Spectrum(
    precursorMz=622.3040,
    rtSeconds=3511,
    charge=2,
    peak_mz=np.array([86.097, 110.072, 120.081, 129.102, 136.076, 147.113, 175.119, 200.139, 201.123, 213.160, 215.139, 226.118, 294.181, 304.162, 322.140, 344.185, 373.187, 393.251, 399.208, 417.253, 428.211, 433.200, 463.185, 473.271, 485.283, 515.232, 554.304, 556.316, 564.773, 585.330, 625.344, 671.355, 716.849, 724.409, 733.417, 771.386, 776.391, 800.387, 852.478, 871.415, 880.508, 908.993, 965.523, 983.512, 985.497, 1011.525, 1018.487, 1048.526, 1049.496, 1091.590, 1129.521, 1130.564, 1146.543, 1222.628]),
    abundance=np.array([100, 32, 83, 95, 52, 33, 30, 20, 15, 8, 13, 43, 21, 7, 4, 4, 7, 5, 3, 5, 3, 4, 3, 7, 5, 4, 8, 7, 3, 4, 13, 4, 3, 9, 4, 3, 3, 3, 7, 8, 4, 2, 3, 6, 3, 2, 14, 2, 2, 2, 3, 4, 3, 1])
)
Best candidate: PQFAEDYVFK (0.99)
Elemental formula: C60H82N12O17
Calculated monoisotopic mass: 1242.5921 Da
Precursor error: +1.1 ppm
Share of listed intensity explained: 52%
Cleavages seen: 8 of 9
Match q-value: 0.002
From protein: 5'-3' exoribonuclease 2 (Xrn2, Q9DBR1)
Organism: Mus musculus
Peptide ends: one end was not made by the enzyme
Order taken from the database: E5-D6
Annotation: 147.11 = y1; 294.18 = y2; 393.25 = y3; 556.32 = y4; 800.39 = y6; 871.42 = y7; 1018.49 = y8; 1146.54 = y9; 226.12 = b2; 373.19 = b3; 129.10 = y1-H2O; 1129.52 = y9-NH3; 564.77 = y9-H2O++; 463.19 = internal-FAED; 120.08 = Imm-F; 136.08 = Imm-Y

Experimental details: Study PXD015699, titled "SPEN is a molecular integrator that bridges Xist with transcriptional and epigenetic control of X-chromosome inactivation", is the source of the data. The sample originates from Mus musculus. enzyme=trypsin. The instrument in this experiment was Q Exactive HF-X; ions were fragmented by HCD.